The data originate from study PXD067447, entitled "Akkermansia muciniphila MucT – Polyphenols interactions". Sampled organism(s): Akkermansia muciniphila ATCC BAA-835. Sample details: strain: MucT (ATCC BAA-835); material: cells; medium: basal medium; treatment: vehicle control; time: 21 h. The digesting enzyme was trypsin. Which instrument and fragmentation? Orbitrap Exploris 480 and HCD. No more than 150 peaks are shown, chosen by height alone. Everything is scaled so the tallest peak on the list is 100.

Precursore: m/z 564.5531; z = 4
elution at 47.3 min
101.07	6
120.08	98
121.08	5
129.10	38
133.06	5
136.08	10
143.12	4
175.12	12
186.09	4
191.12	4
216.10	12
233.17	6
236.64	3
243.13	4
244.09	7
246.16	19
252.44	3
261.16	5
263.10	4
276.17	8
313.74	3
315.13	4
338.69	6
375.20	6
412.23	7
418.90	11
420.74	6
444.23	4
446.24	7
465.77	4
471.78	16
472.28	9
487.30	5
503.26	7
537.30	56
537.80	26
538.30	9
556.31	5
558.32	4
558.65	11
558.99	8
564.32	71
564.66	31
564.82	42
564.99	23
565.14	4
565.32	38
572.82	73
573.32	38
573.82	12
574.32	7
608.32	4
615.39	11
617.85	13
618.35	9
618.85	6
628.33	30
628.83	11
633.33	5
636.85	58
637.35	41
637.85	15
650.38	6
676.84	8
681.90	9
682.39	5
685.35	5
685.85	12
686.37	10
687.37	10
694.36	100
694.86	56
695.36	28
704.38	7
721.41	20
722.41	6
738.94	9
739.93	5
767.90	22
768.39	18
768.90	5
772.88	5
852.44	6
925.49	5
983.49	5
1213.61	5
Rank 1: FKFLNAFDQAMVRLAQEAR (confidence 98%)
PTMs: none | Chemical formula: C102H159N29O27S | Error: +6.7 ppm | Cleavages seen: 13 of 18 | Protein: 1,4-alpha-glucan branching enzyme (Amuc_1751, B2UML3) | Protein positions: 550-568 | Taxon: Akkermansia muciniphila | Precursor neutral mass: 2254.183 Da | Stretches of unproven order: F1-K2, F3-N5, V12-R13, L14-A15
What each peak is: y1 = 175.12, y2 = 246.16, y3 = 375.20, y4 = 503.26, y6 = 687.37, y8(2+) = 471.78, y9(2+) = 537.30, y10(2+) = 572.82, y11(2+) = 636.85, y12(2+) = 694.36, y13(2+) = 767.90, b2 = 276.17, b5 = 650.38, b6 = 721.41, b8 = 983.49, y11-NH3(2+) = 628.33, y12-H2O(2+) = 685.35, y12-NH3(2+) = 685.85, b5-NH3 = 633.33, b6-NH3 = 704.38, int NA = 186.09, int DQ-CO = 216.10, int DQ = 244.09, int FD = 263.10, int FLNA = 446.24, imm Q = 101.07, imm F = 120.08, imm F M+1 = 121.08, y8(2+) M+1 = 472.28, y9(2+) M+1 = 537.80, y9(2+) M+2 = 538.30, y10(2+) M+1 = 573.32, y10(2+) M+2 = 573.82, y10(2+) M+3 = 574.32, y11-NH3(2+) M+1 = 628.83, y11(2+) M+1 = 637.35, y11(2+) M+2 = 637.85, y12(2+) M+1 = 694.86, y12(2+) M+2 = 695.36, b6 M+1 = 722.41